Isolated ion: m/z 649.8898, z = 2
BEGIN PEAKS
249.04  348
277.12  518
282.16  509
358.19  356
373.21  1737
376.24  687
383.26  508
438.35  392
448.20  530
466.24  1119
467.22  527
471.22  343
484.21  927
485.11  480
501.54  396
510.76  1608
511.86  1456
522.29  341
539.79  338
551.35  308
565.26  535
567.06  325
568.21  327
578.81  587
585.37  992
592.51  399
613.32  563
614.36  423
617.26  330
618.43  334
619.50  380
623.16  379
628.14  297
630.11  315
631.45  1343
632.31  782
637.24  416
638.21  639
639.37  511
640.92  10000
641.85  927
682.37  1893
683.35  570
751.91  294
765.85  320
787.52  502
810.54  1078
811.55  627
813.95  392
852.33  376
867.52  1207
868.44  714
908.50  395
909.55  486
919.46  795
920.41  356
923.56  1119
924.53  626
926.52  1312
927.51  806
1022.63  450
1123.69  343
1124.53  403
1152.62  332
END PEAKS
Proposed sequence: EFVIKPVIPEK
Estimated confidence: very strong, 99%
Mods: none; Chemical formula: C63H103N13O16; Precursor mass error: +0.4 ppm; Intensity explained: 50%; Bond coverage: 7 of 10; Measured neutral mass: 1297.765 Da
Peak annotations:
  249.04 a2
  277.12 b2
  358.19 b3-H2O
  373.21 y3
  376.24 b3
  471.22 b4-H2O
  585.37 y5
  640.92 p-H2O^2+
  682.37 y6
  683.35 y6 isotope
  810.54 y7
  811.55 y7 isotope
  908.50 b8-H2O
  909.55 b8-NH3
  923.56 y8
  924.53 y8 isotope
  926.52 b8
  927.51 b8 isotope
  1022.63 y9
  1152.62 b10

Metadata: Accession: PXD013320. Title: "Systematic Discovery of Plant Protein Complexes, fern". In terms of species, the sample is from Ceratopteris richardii. Protease for the digest: trypsin. The experiment used Orbitrap Fusion as its mass spectrometer. Low-resolution MS/MS; allow 0.5 m/z on fragment masses.